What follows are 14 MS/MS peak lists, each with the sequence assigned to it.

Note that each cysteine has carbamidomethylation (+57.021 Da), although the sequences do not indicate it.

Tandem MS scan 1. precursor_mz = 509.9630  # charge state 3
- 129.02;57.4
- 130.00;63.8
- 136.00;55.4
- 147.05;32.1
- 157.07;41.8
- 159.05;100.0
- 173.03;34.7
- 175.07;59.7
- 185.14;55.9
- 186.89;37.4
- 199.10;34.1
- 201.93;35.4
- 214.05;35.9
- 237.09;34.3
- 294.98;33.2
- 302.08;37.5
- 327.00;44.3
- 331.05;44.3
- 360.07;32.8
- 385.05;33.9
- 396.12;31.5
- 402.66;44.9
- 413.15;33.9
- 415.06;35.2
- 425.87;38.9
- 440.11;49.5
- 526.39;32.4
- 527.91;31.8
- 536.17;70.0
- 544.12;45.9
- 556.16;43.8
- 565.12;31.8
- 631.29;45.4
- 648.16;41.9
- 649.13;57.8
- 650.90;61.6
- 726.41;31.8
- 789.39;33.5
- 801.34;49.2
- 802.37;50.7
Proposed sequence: IVISDQAGLSNVLAK (0.99)
Molecular formula: C67H118N18O22
Theoretical neutral mass: 1526.8668 Da
From protein: Citramalate synthase (Tery_0286, Q119Q8)
Residues: 328-342
Organism: Trichodesmium erythraeum
Interpreted peaks: y1-H2O at 129.02 | y1 at 147.05 | a2 at 185.14 | y3 at 331.05 | b4 at 413.15 | y5 at 544.12 | y6 at 631.29 | y8 at 801.34

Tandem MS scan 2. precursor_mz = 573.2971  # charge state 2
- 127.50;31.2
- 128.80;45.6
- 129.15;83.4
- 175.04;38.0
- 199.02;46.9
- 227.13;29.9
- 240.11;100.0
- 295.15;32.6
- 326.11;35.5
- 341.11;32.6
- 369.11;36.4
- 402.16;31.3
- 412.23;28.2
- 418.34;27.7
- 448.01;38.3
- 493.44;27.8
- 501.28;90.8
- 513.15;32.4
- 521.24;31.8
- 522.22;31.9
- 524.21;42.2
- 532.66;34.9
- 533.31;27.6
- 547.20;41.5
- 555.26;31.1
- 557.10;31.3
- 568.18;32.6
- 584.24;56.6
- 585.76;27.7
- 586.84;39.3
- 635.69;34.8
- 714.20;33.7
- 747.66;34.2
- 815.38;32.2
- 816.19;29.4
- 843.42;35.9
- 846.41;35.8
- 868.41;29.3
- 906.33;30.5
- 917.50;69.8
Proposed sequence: [-17.0265]-QKEEM[+15.9949]LAGIK (0.90)
Molecular formula: C49H84N12O17S
Theoretical neutral mass: 1144.5798 Da
From protein: Large ribosomal subunit protein uL10 (rplJ, Q119S8)
Residues: 7-16
Organism: Trichodesmium erythraeum
Interpreted peaks: y1-H2O at 129.15 | b2 at 240.11 | a3 at 341.11 | b3 at 369.11 | y5 at 501.28 | b8-H2O at 868.41 | y8 at 906.33

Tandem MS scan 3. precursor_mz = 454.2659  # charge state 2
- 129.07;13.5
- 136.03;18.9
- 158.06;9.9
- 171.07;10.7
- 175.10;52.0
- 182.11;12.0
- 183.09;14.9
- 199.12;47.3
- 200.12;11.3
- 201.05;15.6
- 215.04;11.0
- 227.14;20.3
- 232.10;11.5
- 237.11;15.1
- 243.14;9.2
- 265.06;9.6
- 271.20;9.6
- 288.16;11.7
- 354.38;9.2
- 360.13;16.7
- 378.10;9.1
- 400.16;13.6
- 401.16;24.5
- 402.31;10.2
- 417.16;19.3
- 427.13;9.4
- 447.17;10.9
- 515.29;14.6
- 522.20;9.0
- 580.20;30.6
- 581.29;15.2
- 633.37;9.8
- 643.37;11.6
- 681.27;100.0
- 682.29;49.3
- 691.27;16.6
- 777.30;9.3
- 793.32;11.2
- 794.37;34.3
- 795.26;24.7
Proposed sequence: ILTYLER (0.98)
Molecular formula: C42H70N10O12
Theoretical neutral mass: 906.5175 Da
From protein: Dynamin N-terminal domain-containing protein (Tery_1897, Q114C2)
Residues: 380-386
Organism: Trichodesmium erythraeum
Interpreted peaks: Imm-Y at 136.03 | y1-NH3 at 158.06 | y1 at 175.10 | a2 at 199.12 | b2 at 227.14 | y3-NH3 at 400.16 | y3 at 417.16 | y4 at 580.20 | y4 isotope at 581.29 | y5 at 681.27 | y5 isotope at 682.29 | y6-NH3 at 777.30 | y6 at 794.37

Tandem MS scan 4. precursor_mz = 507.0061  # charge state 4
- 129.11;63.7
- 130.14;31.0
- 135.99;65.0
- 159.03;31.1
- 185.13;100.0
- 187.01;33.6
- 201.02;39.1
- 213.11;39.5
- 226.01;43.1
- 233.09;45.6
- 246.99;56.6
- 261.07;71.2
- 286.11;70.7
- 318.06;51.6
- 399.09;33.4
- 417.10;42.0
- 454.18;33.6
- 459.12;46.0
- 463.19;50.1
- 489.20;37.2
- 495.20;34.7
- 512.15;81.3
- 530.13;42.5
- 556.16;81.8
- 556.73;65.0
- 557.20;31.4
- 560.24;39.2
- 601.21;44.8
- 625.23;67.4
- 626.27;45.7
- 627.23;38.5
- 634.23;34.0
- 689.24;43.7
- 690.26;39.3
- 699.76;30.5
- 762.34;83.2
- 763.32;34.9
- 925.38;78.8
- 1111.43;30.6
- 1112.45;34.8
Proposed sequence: VIMDAPMGVSVYHINHNK (0.99)
Molecular formula: C89H141N25O25S2
Theoretical neutral mass: 2023.9972 Da
From protein: Pathogenesis-related transcriptional factor and ERF (Tery_4536, Q10W58)
Residues: 53-70
Organism: Trichodesmium erythraeum
Interpreted peaks: Imm-Y at 135.99 | a2 at 185.13 | b2 at 213.11 | y2 at 261.07 | b4 at 459.12 | y7^2 at 463.19 | y4 at 512.15 | b5 at 530.13 | y9^2 at 556.16 | y5 at 625.23 | y11^2 at 634.23 | y12^2 at 699.76 | y6 at 762.34 | y6 isotope at 763.32 | y7 at 925.38 | y9 at 1111.43

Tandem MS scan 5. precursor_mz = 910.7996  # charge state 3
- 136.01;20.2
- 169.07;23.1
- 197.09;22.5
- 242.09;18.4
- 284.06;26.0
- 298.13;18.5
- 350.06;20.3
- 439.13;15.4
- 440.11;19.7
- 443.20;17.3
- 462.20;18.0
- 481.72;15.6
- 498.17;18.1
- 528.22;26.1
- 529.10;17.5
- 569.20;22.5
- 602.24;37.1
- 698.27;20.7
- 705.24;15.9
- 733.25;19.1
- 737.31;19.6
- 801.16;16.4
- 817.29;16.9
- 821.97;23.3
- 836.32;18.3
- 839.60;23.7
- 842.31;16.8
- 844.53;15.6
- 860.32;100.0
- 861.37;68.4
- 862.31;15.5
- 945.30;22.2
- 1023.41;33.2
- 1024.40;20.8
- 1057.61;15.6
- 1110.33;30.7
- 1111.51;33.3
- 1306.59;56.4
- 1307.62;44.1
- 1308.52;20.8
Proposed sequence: LQQQAEYTITFTPVSYPSTLEVSK (0.90)
Molecular formula: C124H192N28O41
Theoretical neutral mass: 2729.3800 Da
From protein: Gas vesicle synthesis GvpLGvpF (Tery_2340, Q112L4)
Residues: 107-130
Organism: Trichodesmium erythraeum
Interpreted peaks: Imm-Y at 136.01 | b2 at 242.09 | y4 at 462.20 | b8^2 at 481.72 | b4 at 498.17 | b5 at 569.20 | b6 at 698.27 | y8-H2O at 842.31 | y8 at 860.32 | b8-NH3 at 945.30 | y9 at 1023.41 | y9 isotope at 1024.40 | y10 at 1110.33 | y12 at 1306.59 | y12 isotope at 1307.62

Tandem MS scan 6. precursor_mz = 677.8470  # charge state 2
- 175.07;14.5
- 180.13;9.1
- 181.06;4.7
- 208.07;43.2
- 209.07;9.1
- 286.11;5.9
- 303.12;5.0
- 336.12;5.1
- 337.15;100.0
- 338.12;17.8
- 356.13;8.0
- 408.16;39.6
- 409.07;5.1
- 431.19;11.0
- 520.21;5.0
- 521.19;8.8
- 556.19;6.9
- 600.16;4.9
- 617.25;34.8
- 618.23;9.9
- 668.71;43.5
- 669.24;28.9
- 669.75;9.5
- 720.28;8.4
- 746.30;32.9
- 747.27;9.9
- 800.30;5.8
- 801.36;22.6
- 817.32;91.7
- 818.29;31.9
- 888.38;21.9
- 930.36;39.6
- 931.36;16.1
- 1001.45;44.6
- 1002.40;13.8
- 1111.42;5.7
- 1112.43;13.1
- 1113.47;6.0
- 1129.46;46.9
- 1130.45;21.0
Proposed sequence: QPQALAEWQQR (0.99)
Molecular formula: C59H91N19O18
Theoretical neutral mass: 1353.6789 Da
From protein: 4-alpha-glucanotransferase (Tery_1296, Q116E8)
Residues: 171-181
Organism: Trichodesmium erythraeum
Interpreted peaks: y1 at 175.07 | b2-H2O at 208.07 | y2-NH3 at 286.11 | y2 at 303.12 | b3-H2O at 336.12 | b3-NH3 at 337.15 | b4-NH3 at 408.16 | y3 at 431.19 | b5-H2O at 520.21 | b5-NH3 at 521.19 | y9-H2O^2 at 556.19 | y4-NH3 at 600.16 | y4 at 617.25 | y4 isotope at 618.23 | prec-H2O^2 at 668.71 | b7-H2O at 720.28 | y5 at 746.30 | y5 isotope at 747.27 | y6-NH3 at 800.30 | y6 at 817.32 | y6 isotope at 818.29 | y7 at 930.36 | y7 isotope at 931.36 | y8 at 1001.45 | y8 isotope at 1002.40 | y9-H2O at 1111.42 | y9-NH3 at 1112.43 | y9-NH3 isotope at 1113.47 | y9 at 1129.46 | y9 isotope at 1130.45

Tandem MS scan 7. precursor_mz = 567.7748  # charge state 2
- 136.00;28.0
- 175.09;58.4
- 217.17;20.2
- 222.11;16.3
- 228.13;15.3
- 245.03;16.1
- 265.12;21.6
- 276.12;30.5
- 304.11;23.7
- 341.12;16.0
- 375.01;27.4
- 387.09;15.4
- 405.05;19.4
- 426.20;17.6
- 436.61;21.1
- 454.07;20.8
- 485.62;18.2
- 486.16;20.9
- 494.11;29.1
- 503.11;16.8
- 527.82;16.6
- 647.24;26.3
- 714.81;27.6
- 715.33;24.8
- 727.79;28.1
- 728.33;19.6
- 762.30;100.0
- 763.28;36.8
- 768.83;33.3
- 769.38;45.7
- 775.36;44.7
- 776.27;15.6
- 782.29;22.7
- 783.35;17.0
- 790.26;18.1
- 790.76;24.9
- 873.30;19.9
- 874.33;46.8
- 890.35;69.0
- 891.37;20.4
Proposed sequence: FPQDLEETR (0.99)
Molecular formula: C49H75N13O18
Theoretical neutral mass: 1133.5353 Da
From protein: Uncharacterized protein (Tery_3158, Q10ZN8)
Residues: 233-241
Organism: Trichodesmium erythraeum
Interpreted peaks: y1 at 175.09 | a2 at 217.17 | b2 at 245.03 | y2 at 276.12 | y3 at 405.05 | y8^2 at 494.11 | y5 at 647.24 | y6 at 762.30 | y6 isotope at 763.28 | y7-NH3 at 873.30 | y7 at 890.35 | y7 isotope at 891.37

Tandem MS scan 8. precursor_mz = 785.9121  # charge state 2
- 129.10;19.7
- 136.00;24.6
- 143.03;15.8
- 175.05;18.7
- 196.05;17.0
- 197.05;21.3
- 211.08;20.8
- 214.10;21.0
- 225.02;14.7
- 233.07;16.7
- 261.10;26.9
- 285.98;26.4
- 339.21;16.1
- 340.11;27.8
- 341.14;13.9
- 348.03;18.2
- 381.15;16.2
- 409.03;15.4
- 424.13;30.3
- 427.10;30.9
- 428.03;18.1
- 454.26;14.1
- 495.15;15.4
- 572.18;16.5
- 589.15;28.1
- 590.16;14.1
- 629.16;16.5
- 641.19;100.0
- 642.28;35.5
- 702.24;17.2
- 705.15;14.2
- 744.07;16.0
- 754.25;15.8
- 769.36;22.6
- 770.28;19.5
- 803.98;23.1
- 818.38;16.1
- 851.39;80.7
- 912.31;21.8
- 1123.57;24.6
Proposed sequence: QIDSYLPLPYYAK (0.90)
Molecular formula: C76H111N15O21
Theoretical neutral mass: 1569.8079 Da
From protein: Methyltransferase type 11 (Tery_1479, Q115Q6)
Residues: 1136-1148
Organism: Trichodesmium erythraeum
Interpreted peaks: y1-H2O at 129.10 | Imm-Y at 136.00 | a2 at 214.10 | b2-NH3 at 225.02 | b3-H2O at 339.21 | b3-NH3 at 340.11 | y3 at 381.15 | b4-NH3 at 427.10 | b5-H2O at 589.15 | y5 at 641.19 | y5 isotope at 642.28 | b6-H2O at 702.24 | y6 at 754.25 | y7 at 851.39

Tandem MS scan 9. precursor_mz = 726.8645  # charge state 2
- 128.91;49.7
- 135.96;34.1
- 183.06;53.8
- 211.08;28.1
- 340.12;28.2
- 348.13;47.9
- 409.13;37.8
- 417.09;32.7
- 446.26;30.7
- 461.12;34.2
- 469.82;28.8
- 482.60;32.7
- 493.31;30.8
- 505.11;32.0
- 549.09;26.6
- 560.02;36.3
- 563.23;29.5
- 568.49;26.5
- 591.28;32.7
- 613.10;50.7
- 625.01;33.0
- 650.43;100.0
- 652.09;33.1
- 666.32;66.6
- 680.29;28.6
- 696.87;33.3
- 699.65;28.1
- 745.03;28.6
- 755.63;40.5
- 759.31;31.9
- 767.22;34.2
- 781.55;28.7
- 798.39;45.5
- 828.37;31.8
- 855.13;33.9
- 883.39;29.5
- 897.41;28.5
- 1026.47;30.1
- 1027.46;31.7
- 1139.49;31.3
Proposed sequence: DTPLEYATTISNK (0.90)
Molecular formula: C63H101N15O24
Theoretical neutral mass: 1451.7144 Da
From protein: TPR repeat (Tery_3364, Q10Z58)
Residues: 249-261
Organism: Trichodesmium erythraeum
Interpreted peaks: Imm-Y at 135.96 | y3 at 348.13 | b4-H2O at 409.13 | y4 at 461.12 | y8 at 897.41 | y9 at 1026.47 | y10 at 1139.49

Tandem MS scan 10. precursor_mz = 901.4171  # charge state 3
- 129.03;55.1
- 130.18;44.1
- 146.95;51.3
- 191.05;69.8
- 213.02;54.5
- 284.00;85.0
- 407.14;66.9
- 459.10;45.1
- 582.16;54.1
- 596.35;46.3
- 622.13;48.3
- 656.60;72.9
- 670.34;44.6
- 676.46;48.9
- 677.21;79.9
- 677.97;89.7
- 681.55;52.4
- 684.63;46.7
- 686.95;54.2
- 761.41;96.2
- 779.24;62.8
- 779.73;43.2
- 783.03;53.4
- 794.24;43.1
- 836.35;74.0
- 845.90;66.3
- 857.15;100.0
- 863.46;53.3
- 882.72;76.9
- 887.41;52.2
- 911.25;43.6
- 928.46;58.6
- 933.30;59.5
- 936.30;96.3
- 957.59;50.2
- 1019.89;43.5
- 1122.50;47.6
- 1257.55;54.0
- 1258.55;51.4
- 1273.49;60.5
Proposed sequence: M[+15.9949]APDAYYTTDIGQHQMWAAQFLK (0.85); alternatively MAPDAYYTTDIGQHQM[+15.9949]WAAQFLK (0.05)
Molecular formula: C122H176N30O36S2
Theoretical neutral mass: 2701.2305 Da
From protein: Acetolactate synthase (Tery_2843, Q110Q7)
Residues: 395-417
Organism: Trichodesmium erythraeum
Interpreted peaks under the best match: y1-H2O at 129.03 | y1 at 146.95 | a2 at 191.05 | y3 at 407.14 | y6 at 677.21 | y13^2 at 779.24 | y7 at 863.46 | y15^2 at 887.41 | b8-H2O or b16-H2O^2 at 911.25 | y17^2 at 1019.89 | y9 at 1122.50

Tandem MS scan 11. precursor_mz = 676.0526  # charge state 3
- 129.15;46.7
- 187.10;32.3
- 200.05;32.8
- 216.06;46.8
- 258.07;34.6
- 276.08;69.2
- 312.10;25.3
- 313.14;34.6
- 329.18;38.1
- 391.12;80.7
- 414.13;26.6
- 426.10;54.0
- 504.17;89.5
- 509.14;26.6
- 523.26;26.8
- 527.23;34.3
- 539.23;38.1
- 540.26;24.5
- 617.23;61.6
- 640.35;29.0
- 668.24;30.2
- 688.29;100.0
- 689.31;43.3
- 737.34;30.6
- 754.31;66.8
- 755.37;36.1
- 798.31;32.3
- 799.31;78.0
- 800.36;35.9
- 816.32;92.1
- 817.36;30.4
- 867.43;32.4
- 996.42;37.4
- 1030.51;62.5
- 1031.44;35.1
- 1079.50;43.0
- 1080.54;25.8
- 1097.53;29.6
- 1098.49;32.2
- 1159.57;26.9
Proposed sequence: SKLPTLNIETIQAIIDEK (0.99)
Molecular formula: C90H156N22O30
Theoretical neutral mass: 2025.1358 Da
From protein: DUF1823 domain-containing protein (Tery_2882, Q110M0)
Residues: 2-19
Organism: Trichodesmium erythraeum
Interpreted peaks: b2 at 216.06 | y2 at 276.08 | b3-NH3 at 312.10 | b3 at 329.18 | y3 at 391.12 | b4 at 426.10 | y4 at 504.17 | b5-H2O at 509.14 | b5 at 527.23 | y5 at 617.23 | b6 at 640.35 | y6 at 688.29 | y6 isotope at 689.31 | b7-NH3 at 737.34 | b7 at 754.31 | b7 isotope at 755.37 | y7 at 816.32 | y7 isotope at 817.36 | b8 at 867.43 | b9 at 996.42 | y9 at 1030.51 | y9 isotope at 1031.44 | b10 at 1097.53 | y10 at 1159.57

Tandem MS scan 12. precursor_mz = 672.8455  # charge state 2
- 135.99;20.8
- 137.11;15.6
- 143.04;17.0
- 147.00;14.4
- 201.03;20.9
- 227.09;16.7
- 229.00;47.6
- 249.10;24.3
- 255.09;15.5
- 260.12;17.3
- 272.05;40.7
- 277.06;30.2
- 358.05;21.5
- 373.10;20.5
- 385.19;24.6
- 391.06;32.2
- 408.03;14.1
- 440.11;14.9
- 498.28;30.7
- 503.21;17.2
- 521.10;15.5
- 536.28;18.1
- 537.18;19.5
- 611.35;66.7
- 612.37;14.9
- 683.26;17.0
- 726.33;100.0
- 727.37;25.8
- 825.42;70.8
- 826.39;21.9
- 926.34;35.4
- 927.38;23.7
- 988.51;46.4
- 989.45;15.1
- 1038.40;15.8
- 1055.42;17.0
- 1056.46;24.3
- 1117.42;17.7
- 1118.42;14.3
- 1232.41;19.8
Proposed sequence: AAFENEFYLLK (0.99)
Molecular formula: C65H93N13O18
Theoretical neutral mass: 1343.6762 Da
From protein: L-glutamine synthetase (Tery_4681, Q10VS8)
Residues: 137-147
Organism: Trichodesmium erythraeum
Interpreted peaks: Imm-Y at 135.99 | b2 at 143.04 | y1 at 147.00 | y2 at 260.12 | b3-H2O at 272.05 | y3 at 373.10 | a4 at 391.06 | y4 at 536.28 | y5 at 683.26 | y7 at 926.34 | y7 isotope at 927.38 | y8-NH3 at 1038.40 | y8 at 1055.42

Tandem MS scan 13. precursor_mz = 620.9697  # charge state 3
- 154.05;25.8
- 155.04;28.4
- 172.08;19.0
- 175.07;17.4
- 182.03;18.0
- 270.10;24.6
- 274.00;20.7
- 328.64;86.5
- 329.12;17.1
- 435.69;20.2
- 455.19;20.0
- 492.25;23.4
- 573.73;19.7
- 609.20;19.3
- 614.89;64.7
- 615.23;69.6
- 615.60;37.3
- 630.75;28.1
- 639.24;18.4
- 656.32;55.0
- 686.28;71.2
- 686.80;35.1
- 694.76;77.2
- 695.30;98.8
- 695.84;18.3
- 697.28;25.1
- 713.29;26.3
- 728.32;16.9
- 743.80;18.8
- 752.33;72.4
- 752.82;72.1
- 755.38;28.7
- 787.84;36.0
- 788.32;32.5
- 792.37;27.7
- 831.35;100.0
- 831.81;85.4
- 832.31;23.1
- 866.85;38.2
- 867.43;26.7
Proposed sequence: QASADQNYLVDNPNRR (0.99)
Molecular formula: C76H121N27O28
Theoretical neutral mass: 1859.8874 Da
From protein: NAD-dependent epimerase/dehydratase (Tery_2262, Q112T4)
Residues: 293-308
Organism: Trichodesmium erythraeum
Interpreted peaks: a2 at 172.08 | y1 at 175.07 | b2-H2O at 182.03 | b3-NH3 at 270.10 | y8^3 or y5^2 at 328.64 | y7^2 at 435.69 | b5-H2O at 455.19 | y8^2 at 492.25 | y9^2 at 573.73 | prec-H2O^3 at 615.23 | y10^2 at 630.75 | y5-NH3 at 639.24 | y5 at 656.32 | y11^2 at 695.30 | b7-H2O at 697.28 | y12^2 at 752.33 | y13^2 at 787.84 | y14^2 at 831.35 | y15^2 at 866.85

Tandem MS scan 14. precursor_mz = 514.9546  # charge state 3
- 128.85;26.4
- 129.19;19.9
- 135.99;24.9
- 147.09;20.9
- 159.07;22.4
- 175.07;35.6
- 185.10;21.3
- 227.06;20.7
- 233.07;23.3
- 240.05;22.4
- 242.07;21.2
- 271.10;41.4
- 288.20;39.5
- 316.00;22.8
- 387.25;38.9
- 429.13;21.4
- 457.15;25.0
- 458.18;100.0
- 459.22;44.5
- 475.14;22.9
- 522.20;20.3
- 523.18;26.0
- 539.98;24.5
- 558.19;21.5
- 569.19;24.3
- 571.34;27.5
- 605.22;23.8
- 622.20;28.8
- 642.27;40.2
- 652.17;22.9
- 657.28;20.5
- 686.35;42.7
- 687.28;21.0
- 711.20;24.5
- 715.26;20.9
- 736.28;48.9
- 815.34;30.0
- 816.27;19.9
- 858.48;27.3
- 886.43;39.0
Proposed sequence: EKTNALAEDLAVLR (0.99)
Molecular formula: C66H115N19O23
Theoretical neutral mass: 1541.8413 Da
From protein: Methyl-accepting chemotaxis sensory transducer with GAF sensor (Tery_0715, Q118C6)
Residues: 68-81
Organism: Trichodesmium erythraeum
Interpreted peaks: y1 at 175.07 | b2-H2O at 240.05 | y2-NH3 at 271.10 | y2 at 288.20 | y3 at 387.25 | b8^2 at 429.13 | y4 at 458.18 | y5 at 571.34 | b6 at 657.28 | y6 at 686.35 | y6 isotope at 687.28 | y7 at 815.34 | y7 isotope at 816.27 | y8 at 886.43

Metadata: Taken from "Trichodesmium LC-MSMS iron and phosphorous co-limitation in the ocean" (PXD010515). This sample is of Trichodesmium erythraeum IMS101 origin. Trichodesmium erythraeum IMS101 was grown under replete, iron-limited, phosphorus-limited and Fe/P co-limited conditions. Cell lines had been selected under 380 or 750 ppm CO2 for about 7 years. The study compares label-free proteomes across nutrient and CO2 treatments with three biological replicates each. Conditions of this sample: strain: IMS101. Protease: trypsin. Instrument | Orbitrap Fusion. MS2 resolution: low (0.5 m/z tolerance).